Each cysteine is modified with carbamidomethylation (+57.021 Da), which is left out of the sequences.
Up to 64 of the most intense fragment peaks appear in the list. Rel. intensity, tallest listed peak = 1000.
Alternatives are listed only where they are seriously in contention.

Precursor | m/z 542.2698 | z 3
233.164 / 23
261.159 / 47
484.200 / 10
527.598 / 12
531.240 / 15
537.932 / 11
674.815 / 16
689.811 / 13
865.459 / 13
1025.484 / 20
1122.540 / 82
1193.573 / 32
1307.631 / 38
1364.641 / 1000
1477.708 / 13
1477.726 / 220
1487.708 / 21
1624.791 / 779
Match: FLGNAPCGHYK(+86.04)FK (confidence 85%) / none of these (confidence 15%)
Elemental formula: C76H109N19O19S
Monoisotopic mass: 1623.7868 Da
Precursor mass error: +0.5 ppm
Organism: Mus musculus
Matched peaks: 1364.641 = y11 | 1624.791 = precursor | 1477.726 = y12 | 1122.540 = y8 | 261.159 = b2 | 1307.631 = y10 | 1193.573 = y9 | 233.164 = a2 | 1025.484 = y7 | 865.459 = y6

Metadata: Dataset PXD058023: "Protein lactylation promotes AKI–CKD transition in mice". The biological source of the sample is Mus musculus. Sample conditions: material: kidney. Peptides were generated by digestion with trypsin. Spectra were acquired on timsTOF Pro. Multiply charged fragments may be listed at their singly charged m/z, since the data were charge-deconvoluted.